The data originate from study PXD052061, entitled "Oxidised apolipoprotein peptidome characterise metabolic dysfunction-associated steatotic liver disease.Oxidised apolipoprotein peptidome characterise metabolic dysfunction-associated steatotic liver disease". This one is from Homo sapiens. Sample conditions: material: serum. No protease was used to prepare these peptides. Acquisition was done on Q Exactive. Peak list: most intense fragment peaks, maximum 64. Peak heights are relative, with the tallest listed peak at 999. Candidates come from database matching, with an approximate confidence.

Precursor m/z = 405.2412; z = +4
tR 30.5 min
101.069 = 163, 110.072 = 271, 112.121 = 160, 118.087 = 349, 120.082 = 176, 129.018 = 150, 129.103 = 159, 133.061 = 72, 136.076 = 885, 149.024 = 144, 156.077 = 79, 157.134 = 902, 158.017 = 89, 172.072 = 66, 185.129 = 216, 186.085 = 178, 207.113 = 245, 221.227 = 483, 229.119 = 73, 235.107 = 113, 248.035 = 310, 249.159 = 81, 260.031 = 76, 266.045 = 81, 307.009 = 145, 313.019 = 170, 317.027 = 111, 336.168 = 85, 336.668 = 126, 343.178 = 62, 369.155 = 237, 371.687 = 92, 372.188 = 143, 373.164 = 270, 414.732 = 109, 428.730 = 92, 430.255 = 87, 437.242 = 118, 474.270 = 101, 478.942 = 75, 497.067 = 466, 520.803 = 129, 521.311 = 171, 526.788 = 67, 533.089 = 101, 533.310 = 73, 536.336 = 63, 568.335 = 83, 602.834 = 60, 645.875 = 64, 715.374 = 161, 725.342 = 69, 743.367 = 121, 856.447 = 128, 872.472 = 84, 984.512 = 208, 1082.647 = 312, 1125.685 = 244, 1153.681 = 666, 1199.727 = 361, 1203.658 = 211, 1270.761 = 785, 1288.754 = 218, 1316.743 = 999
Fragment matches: 157.134 = a2, 136.076 = imm(Y), 1270.761 = y13, 1199.727 = y12, 118.087 = y1, 185.129 = b2, 536.336 = y11++
Peptide call: ALYAQARAKGKTAGLV
Confidence: strong
Modifications: none; Mass error: -0.3 ppm; Cleavages seen: 5 of 15; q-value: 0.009; Organism: Homo sapiens; Precursor neutral mass: 1616.936 Da